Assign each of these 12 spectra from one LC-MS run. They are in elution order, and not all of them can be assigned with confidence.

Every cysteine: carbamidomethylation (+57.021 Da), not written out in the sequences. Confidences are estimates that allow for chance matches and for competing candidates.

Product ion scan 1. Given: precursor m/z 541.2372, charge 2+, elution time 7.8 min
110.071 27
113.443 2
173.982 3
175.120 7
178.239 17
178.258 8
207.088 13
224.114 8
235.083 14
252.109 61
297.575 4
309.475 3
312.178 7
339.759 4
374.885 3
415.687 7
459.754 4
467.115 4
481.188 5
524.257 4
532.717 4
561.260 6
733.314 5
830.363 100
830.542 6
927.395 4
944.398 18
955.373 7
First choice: HNPGDEEQR
Reliability: 90%
Chemical formula: C42H64N16O18
Theoretical neutral mass: 1080.4584 Da
Mass error: +1.3 ppm
Cleavages seen: 5 of 8
Precursor neutral mass: 1080.460 Da
Ions assigned:
110.071 27 immonium H
113.443 2 unassigned
173.982 3 unassigned
175.120 7 y1
178.239 17 unassigned
178.258 8 unassigned
207.088 13 unassigned
224.114 8 a2
235.083 14 b2-NH3
252.109 61 b2
297.575 4 unassigned
309.475 3 unassigned
312.178 7 unassigned
339.759 4 unassigned
374.885 3 unassigned
415.687 7 y7++
459.754 4 unassigned
467.115 4 unassigned
481.188 5 unassigned
524.257 4 unassigned
532.717 4 parent-NH3++
561.260 6 y4
733.314 5 y6
830.363 100 y7
830.542 6 unassigned
927.395 4 y8-NH3
944.398 18 y8
955.373 7 unassigned

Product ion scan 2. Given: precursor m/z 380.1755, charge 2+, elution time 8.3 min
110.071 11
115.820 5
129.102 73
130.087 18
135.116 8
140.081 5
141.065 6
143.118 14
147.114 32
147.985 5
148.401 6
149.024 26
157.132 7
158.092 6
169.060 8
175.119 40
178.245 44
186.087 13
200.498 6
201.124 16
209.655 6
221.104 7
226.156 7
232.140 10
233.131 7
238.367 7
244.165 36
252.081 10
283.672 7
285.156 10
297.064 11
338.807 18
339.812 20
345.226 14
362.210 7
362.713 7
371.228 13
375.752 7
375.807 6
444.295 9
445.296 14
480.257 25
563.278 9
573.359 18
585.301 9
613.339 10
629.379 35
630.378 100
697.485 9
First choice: none found
Precursor neutral mass: 758.336 Da

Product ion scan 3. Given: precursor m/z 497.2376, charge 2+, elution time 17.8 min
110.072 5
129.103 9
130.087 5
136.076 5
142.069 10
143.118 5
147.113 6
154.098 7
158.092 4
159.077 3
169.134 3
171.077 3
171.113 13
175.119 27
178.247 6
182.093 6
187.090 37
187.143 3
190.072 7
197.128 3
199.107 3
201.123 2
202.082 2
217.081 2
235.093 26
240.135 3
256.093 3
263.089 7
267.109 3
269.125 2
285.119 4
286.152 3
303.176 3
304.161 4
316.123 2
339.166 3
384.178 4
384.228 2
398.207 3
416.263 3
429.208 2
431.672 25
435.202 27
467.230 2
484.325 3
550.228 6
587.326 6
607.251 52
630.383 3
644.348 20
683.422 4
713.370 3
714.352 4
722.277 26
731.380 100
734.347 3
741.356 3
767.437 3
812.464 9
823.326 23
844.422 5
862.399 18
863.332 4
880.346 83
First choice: MMSGGNLQR
Reliability: 90%
Chemical formula: C38H68N14O13S2
Theoretical neutral mass: 992.4532 Da
Mass error: +7.5 ppm
Cleavages seen: 6 of 8
Precursor neutral mass: 992.461 Da
Ions assigned:
110.072 5 unassigned
129.103 9 unassigned
130.087 5 unassigned
136.076 5 unassigned
142.069 10 unassigned
143.118 5 unassigned
147.113 6 unassigned
154.098 7 unassigned
158.092 4 y1-NH3
159.077 3 unassigned
169.134 3 unassigned
171.077 3 unassigned
171.113 13 unassigned
175.119 27 y1
178.247 6 unassigned
182.093 6 unassigned
187.090 37 unassigned
187.143 3 unassigned
190.072 7 unassigned
197.128 3 unassigned
199.107 3 unassigned
201.123 2 unassigned
202.082 2 internal-SGG
217.081 2 unassigned
235.093 26 a2
240.135 3 unassigned
256.093 3 unassigned
263.089 7 b2
267.109 3 unassigned
269.125 2 unassigned
285.119 4 unassigned
286.152 3 y2-NH3
303.176 3 y2
304.161 4 unassigned
316.123 2 internal-SGGN
339.166 3 unassigned
384.178 4 unassigned
384.228 2 unassigned
398.207 3 unassigned
416.263 3 y3
429.208 2 unassigned
431.672 25 unassigned
435.202 27 unassigned
467.230 2 unassigned
484.325 3 unassigned
550.228 6 unassigned
587.326 6 y5
607.251 52 unassigned
630.383 3 unassigned
644.348 20 y6
683.422 4 unassigned
713.370 3 y7-H2O
714.352 4 y7-NH3
722.277 26 unassigned
731.380 100 y7
734.347 3 unassigned
741.356 3 unassigned
767.437 3 unassigned
812.464 9 unassigned
823.326 23 unassigned
844.422 5 unassigned
862.399 18 unassigned
863.332 4 unassigned
880.346 83 unassigned
Probable co-eluting peptide: IGTDGDMER [z=2] - b2 171.113, y2 304.161, y3 435.202, y4 550.228, y5 607.251, y6 722.277, y7 823.326, y8 880.346

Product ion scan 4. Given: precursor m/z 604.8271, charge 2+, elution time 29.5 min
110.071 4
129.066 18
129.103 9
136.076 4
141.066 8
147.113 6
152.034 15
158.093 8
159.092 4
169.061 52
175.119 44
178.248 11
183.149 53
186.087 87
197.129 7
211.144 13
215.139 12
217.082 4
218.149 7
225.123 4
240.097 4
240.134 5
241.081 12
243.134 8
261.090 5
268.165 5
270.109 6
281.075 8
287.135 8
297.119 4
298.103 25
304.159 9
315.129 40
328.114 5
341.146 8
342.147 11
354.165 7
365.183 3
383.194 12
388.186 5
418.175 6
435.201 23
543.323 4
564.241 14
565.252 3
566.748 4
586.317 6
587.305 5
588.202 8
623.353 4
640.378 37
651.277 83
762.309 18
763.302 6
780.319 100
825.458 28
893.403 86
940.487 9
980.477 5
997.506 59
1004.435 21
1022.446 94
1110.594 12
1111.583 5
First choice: no peptide assigned
Precursor neutral mass: 1207.640 Da

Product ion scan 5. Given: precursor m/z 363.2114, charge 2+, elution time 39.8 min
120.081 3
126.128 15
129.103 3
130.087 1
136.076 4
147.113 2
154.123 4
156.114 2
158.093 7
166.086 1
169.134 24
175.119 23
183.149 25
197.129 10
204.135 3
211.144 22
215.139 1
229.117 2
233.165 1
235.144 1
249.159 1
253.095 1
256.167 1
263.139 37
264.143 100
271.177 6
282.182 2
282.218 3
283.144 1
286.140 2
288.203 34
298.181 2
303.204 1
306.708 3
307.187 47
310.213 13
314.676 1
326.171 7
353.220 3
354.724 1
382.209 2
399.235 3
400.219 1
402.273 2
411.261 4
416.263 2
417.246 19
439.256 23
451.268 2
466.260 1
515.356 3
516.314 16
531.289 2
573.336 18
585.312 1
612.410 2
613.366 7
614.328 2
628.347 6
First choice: DIPPVGK
Reliability: 60%
Precursor neutral mass: 724.408 Da
Ions assigned:
120.081 3 unassigned
126.128 15 unassigned
129.103 3 y1-H2O
130.087 1 y1-NH3
136.076 4 unassigned
147.113 2 y1
154.123 4 unassigned
156.114 2 unassigned
158.093 7 unassigned
166.086 1 unassigned
169.134 24 unassigned
175.119 23 unassigned
183.149 25 unassigned
197.129 10 unassigned
204.135 3 y2
211.144 22 unassigned
215.139 1 unassigned
229.117 2 b2
233.165 1 unassigned
235.144 1 unassigned
249.159 1 y5++
253.095 1 unassigned
256.167 1 unassigned
263.139 37 unassigned
264.143 100 unassigned
271.177 6 unassigned
282.182 2 unassigned
282.218 3 unassigned
283.144 1 unassigned
286.140 2 unassigned
288.203 34 unassigned
298.181 2 unassigned
303.204 1 y3
306.708 3 unassigned
307.187 47 unassigned
310.213 13 unassigned
314.676 1 unassigned
326.171 7 b3
353.220 3 unassigned
354.724 1 unassigned
382.209 2 unassigned
399.235 3 unassigned
400.219 1 unassigned
402.273 2 unassigned
411.261 4 unassigned
416.263 2 unassigned
417.246 19 unassigned
439.256 23 unassigned
451.268 2 unassigned
466.260 1 unassigned
515.356 3 unassigned
516.314 16 unassigned
531.289 2 unassigned
573.336 18 unassigned
585.312 1 unassigned
612.410 2 unassigned
613.366 7 unassigned
614.328 2 unassigned
628.347 6 unassigned

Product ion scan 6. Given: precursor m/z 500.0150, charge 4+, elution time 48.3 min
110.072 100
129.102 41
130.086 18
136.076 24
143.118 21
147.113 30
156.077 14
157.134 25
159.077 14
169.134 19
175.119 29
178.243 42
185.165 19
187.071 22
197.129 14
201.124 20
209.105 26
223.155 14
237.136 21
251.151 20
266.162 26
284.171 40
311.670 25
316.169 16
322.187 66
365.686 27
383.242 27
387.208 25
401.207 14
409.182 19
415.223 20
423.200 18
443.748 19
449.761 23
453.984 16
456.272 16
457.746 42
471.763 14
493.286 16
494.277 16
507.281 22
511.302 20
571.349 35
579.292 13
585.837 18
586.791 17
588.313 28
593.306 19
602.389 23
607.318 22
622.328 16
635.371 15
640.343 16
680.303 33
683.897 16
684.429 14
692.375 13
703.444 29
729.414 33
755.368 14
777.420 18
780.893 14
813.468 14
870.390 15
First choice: not identified
Precursor neutral mass: 1996.031 Da
A peptide near this m/z would explain some peaks: LAHLGDLGHVLNDEQVHK [z=4] - y1 147.113, y2 284.171, b3 322.187, y3 383.242, y4 511.302, b6 607.318, y5 640.343, y6 755.368, b8 777.420

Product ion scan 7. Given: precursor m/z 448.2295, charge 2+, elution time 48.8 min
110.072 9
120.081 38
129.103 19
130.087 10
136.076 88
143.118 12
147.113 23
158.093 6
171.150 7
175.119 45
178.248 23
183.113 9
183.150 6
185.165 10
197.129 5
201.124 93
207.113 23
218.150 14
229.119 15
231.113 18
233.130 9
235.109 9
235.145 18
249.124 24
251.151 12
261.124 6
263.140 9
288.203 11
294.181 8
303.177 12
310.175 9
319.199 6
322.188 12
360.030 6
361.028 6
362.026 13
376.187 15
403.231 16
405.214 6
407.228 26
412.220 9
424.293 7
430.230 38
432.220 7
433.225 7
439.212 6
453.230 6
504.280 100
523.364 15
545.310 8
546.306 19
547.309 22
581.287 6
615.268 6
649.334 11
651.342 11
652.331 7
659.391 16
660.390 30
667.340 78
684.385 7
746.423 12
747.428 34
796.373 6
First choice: DLYTLDR
Reliability: 65%
Precursor neutral mass: 894.444 Da
Ions assigned:
110.072 9 unassigned
120.081 38 unassigned
129.103 19 unassigned
130.087 10 unassigned
136.076 88 immonium Y
143.118 12 unassigned
147.113 23 unassigned
158.093 6 y1-NH3
171.150 7 unassigned
175.119 45 y1
178.248 23 unassigned
183.113 9 unassigned
183.150 6 unassigned
185.165 10 unassigned
197.129 5 unassigned
201.124 93 a2
207.113 23 unassigned
218.150 14 unassigned
229.119 15 b2
231.113 18 unassigned
233.130 9 unassigned
235.109 9 unassigned
235.145 18 unassigned
249.124 24 unassigned
251.151 12 unassigned
261.124 6 unassigned
263.140 9 unassigned
288.203 11 unassigned
294.181 8 unassigned
303.177 12 unassigned
310.175 9 unassigned
319.199 6 unassigned
322.188 12 unassigned
360.030 6 unassigned
361.028 6 unassigned
362.026 13 unassigned
376.187 15 unassigned
403.231 16 y3
405.214 6 unassigned
407.228 26 unassigned
412.220 9 unassigned
424.293 7 unassigned
430.230 38 unassigned
432.220 7 unassigned
433.225 7 unassigned
439.212 6 unassigned
453.230 6 unassigned
504.280 100 y4
523.364 15 unassigned
545.310 8 unassigned
546.306 19 unassigned
547.309 22 unassigned
581.287 6 unassigned
615.268 6 unassigned
649.334 11 y5-H2O
651.342 11 unassigned
652.331 7 unassigned
659.391 16 unassigned
660.390 30 unassigned
667.340 78 y5
684.385 7 unassigned
746.423 12 unassigned
747.428 34 unassigned
796.373 6 unassigned

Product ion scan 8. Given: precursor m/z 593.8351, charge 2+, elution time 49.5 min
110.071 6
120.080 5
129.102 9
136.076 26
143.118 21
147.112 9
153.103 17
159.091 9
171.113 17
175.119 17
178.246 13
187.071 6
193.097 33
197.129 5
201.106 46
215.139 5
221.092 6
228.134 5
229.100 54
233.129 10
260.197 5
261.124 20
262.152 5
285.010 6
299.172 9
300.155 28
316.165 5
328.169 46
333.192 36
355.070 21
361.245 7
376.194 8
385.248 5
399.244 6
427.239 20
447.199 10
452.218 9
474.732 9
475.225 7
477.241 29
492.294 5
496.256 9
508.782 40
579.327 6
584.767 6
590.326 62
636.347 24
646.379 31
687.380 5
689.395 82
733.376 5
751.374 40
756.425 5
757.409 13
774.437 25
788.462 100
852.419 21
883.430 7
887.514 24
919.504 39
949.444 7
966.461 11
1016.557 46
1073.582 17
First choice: AVPMVVITSNR
Reliability: 99%
Chemical formula: C51H91N15O15S
Theoretical neutral mass: 1185.6540 Da
Mass error: +1.4 ppm
Cleavages seen: 8 of 10
Precursor neutral mass: 1185.656 Da
Ions assigned:
110.071 6 unassigned
120.080 5 unassigned
129.102 9 unassigned
136.076 26 unassigned
143.118 21 a2
147.112 9 unassigned
153.103 17 b2-H2O
159.091 9 unassigned
171.113 17 b2
175.119 17 y1
178.246 13 unassigned
187.071 6 unassigned
193.097 33 unassigned
197.129 5 unassigned
201.106 46 unassigned
215.139 5 unassigned
221.092 6 unassigned
228.134 5 unassigned
229.100 54 unassigned
233.129 10 unassigned
260.197 5 unassigned
261.124 20 unassigned
262.152 5 unassigned
285.010 6 unassigned
299.172 9 unassigned
300.155 28 unassigned
316.165 5 unassigned
328.169 46 internal-VPM
333.192 36 unassigned
355.070 21 unassigned
361.245 7 unassigned
376.194 8 y3
385.248 5 unassigned
399.244 6 unassigned
427.239 20 internal-VPMV
447.199 10 unassigned
452.218 9 unassigned
474.732 9 unassigned
475.225 7 unassigned
477.241 29 y4
492.294 5 unassigned
496.256 9 unassigned
508.782 40 y9++
579.327 6 b6-H2O
584.767 6 unassigned
590.326 62 y5
636.347 24 unassigned
646.379 31 unassigned
687.380 5 unassigned
689.395 82 y6
733.376 5 unassigned
751.374 40 unassigned
756.425 5 unassigned
757.409 13 unassigned
774.437 25 unassigned
788.462 100 y7
852.419 21 unassigned
883.430 7 unassigned
887.514 24 unassigned
919.504 39 y8
949.444 7 unassigned
966.461 11 unassigned
1016.557 46 y9
1073.582 17 unassigned
Probable co-eluting peptide: LGEIQGEVTLK [z=2] - y1 147.112, y2 260.197, b3 300.155, y3 361.245, y6 646.379, y7 774.437, y8 887.514, y10 1073.582

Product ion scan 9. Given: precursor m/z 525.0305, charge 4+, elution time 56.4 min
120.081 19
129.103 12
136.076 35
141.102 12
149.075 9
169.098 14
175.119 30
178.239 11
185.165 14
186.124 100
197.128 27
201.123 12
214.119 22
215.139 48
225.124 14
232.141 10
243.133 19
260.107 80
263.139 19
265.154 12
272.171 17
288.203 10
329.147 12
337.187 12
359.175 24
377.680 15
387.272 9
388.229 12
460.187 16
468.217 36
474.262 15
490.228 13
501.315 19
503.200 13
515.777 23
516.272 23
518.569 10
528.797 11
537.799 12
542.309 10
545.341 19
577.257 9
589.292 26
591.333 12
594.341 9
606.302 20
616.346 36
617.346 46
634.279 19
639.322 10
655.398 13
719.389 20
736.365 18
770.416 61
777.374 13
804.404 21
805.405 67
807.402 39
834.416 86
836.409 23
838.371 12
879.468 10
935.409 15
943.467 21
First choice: ELKPEHLQVILYGSGEER
Reliability: 90%
Chemical formula: C93H149N25O30
Theoretical neutral mass: 2096.0902 Da
Mass error: +1.3 ppm
Cleavages seen: 7 of 17
Precursor neutral mass: 2096.093 Da
Ions assigned:
120.081 19 unassigned
129.103 12 unassigned
136.076 35 immonium Y
141.102 12 unassigned
149.075 9 unassigned
169.098 14 unassigned
175.119 30 y1
178.239 11 unassigned
185.165 14 unassigned
186.124 100 unassigned
197.128 27 unassigned
201.123 12 unassigned
214.119 22 unassigned
215.139 48 a2
225.124 14 b2-H2O
232.141 10 unassigned
243.133 19 b2
260.107 80 unassigned
263.139 19 unassigned
265.154 12 unassigned
272.171 17 unassigned
288.203 10 unassigned
329.147 12 unassigned
337.187 12 unassigned
359.175 24 unassigned
377.680 15 unassigned
387.272 9 unassigned
388.229 12 unassigned
460.187 16 unassigned
468.217 36 unassigned
474.262 15 unassigned
490.228 13 y4
501.315 19 unassigned
503.200 13 unassigned
515.777 23 unassigned
516.272 23 unassigned
518.569 10 unassigned
528.797 11 b9-H2O++
537.799 12 b9++
542.309 10 unassigned
545.341 19 unassigned
577.257 9 y5
589.292 26 unassigned
591.333 12 unassigned
594.341 9 b10++
606.302 20 unassigned
616.346 36 unassigned
617.346 46 unassigned
634.279 19 y6
639.322 10 unassigned
655.398 13 unassigned
719.389 20 unassigned
736.365 18 unassigned
770.416 61 unassigned
777.374 13 unassigned
804.404 21 unassigned
805.405 67 unassigned
807.402 39 unassigned
834.416 86 unassigned
836.409 23 unassigned
838.371 12 unassigned
879.468 10 unassigned
935.409 15 unassigned
943.467 21 unassigned

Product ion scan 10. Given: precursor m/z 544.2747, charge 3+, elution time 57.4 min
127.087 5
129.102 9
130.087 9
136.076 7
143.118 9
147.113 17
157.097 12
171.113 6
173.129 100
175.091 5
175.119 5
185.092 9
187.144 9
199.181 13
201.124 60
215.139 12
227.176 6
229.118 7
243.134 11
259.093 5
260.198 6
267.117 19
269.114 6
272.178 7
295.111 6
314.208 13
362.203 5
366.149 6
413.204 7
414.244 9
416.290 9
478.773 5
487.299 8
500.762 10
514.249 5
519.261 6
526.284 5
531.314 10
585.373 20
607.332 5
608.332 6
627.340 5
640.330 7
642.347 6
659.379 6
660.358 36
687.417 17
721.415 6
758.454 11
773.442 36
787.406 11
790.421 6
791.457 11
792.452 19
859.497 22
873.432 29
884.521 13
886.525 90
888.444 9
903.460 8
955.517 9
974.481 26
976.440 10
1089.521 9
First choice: VAEEILDEDHYGLK
Reliability: 60%
Precursor neutral mass: 1629.802 Da
Ions assigned:
127.087 5 unassigned
129.102 9 y1-H2O
130.087 9 y1-NH3
136.076 7 immonium Y
143.118 9 a2
147.113 17 y1
157.097 12 unassigned
171.113 6 b2
173.129 100 unassigned
175.091 5 unassigned
175.119 5 unassigned
185.092 9 unassigned
187.144 9 unassigned
199.181 13 unassigned
201.124 60 unassigned
215.139 12 unassigned
227.176 6 unassigned
229.118 7 unassigned
243.134 11 unassigned
259.093 5 unassigned
260.198 6 y2
267.117 19 unassigned
269.114 6 unassigned
272.178 7 unassigned
295.111 6 unassigned
314.208 13 unassigned
362.203 5 unassigned
366.149 6 unassigned
413.204 7 unassigned
414.244 9 unassigned
416.290 9 unassigned
478.773 5 unassigned
487.299 8 unassigned
500.762 10 unassigned
514.249 5 unassigned
519.261 6 unassigned
526.284 5 unassigned
531.314 10 unassigned
585.373 20 unassigned
607.332 5 unassigned
608.332 6 unassigned
627.340 5 unassigned
640.330 7 unassigned
642.347 6 unassigned
659.379 6 unassigned
660.358 36 unassigned
687.417 17 unassigned
721.415 6 unassigned
758.454 11 unassigned
773.442 36 unassigned
787.406 11 unassigned
790.421 6 unassigned
791.457 11 unassigned
792.452 19 unassigned
859.497 22 unassigned
873.432 29 unassigned
884.521 13 unassigned
886.525 90 unassigned
888.444 9 unassigned
903.460 8 unassigned
955.517 9 unassigned
974.481 26 unassigned
976.440 10 y8
1089.521 9 y9
Probable co-eluting peptide: DITATVAQIR [z=2] - y1 175.119, b2 229.118, y4 487.299, y6 687.417, y7 758.454, y8 859.497

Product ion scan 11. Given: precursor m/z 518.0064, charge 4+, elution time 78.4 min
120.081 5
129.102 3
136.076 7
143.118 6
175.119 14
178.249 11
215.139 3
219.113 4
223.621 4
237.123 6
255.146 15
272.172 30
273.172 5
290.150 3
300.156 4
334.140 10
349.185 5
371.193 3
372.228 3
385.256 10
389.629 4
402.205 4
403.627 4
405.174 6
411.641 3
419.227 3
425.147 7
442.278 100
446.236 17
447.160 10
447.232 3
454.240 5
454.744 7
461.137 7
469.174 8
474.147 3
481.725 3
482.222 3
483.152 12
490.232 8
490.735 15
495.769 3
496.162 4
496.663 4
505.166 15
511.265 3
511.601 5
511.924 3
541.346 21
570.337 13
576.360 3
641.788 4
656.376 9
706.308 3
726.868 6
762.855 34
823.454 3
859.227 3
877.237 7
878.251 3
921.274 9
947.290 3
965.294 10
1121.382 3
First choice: unassigned
Precursor neutral mass: 2067.996 Da

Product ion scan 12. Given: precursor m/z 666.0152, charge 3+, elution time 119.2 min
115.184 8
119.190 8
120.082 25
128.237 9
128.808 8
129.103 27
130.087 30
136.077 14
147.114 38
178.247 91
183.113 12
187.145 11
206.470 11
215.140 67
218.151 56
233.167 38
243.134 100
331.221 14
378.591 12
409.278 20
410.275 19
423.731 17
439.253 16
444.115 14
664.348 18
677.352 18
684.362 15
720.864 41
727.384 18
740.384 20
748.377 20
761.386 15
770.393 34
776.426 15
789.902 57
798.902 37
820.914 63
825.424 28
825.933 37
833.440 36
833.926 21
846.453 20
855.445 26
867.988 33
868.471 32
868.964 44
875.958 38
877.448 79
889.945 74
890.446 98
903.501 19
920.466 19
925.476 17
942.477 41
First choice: unknown
Precursor neutral mass: 1995.024 Da

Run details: The sample under study is from Moorella thermoacetica ATCC 39073. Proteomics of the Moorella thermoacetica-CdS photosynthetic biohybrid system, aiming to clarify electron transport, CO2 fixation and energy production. The sample: strain: ATCC 39073. Peptides were produced with trypsin as the protease. Fragmentation was carried out by HCD, with Orbitrap Fusion Lumos as the instrument.